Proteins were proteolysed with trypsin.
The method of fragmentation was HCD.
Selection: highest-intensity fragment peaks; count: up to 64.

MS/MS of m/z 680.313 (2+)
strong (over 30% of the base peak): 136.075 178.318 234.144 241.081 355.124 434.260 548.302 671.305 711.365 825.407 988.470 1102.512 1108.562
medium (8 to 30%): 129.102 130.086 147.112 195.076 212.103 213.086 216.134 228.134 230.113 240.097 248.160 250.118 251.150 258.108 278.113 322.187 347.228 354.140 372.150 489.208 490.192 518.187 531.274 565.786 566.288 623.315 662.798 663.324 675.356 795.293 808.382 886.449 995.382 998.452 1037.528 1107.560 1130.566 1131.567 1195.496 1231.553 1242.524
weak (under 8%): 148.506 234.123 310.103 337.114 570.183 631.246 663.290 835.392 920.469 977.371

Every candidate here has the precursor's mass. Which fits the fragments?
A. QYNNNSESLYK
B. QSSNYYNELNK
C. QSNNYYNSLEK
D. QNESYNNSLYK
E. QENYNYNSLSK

Answer: E
Matched b and y ions per candidate: 2 for A, 2 for B, 2 for C, 4 for D and 12 for E.

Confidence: 0.99
Fragment matches: {"y1-H2O": 129.102, "y1-NH3": 130.086, "imm. Y": 136.075, "y1": 147.112, "y2-H2O": 216.134, "a2": 230.113, "y2": 234.144, "b2-H2O": 240.097, "b2-NH3": 241.081, "int. NY-CO": 250.118, "b2": 258.108, "int. NY": 278.113, "y3": 347.228, "b3-H2O": 354.140, "b3-NH3": 355.124, "b3": 372.150, "y4": 434.260, "b4-NH3": 518.187, "y5-NH3": 531.274, "y5": 548.302, "b5-H2O": 631.246, "prec-H2O++": 671.305, "y6": 711.365, "b6-NH3": 795.293, "y7-NH3": 808.382, "y7": 825.407, "y8": 988.470, "b8-H2O": 995.382, "y9": 1102.512, "b10-H2O": 1195.496, "y10": 1231.553}